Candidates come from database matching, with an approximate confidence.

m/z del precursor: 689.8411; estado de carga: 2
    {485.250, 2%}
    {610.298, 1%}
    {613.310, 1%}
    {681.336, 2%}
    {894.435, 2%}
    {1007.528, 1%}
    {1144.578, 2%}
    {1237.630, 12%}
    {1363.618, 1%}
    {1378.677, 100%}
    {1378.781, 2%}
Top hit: AYHLQK(hib)STC(cam)GK (prob. 0.30)
Measured neutral mass: 1377.668 Da
Ions assigned:
b4: 485.250
b5: 613.310
precursor-NH3^2: 681.336
y7: 894.435
y8: 1007.528
y9: 1144.578
precursor: 1378.677

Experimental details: The sample material stems from Mus musculus. The sample: material: kidney. Protease: trypsin. The peptides were measured on timsTOF Pro. Where isotope peaks gave a fragment's charge, it was converted to its singly charged m/z.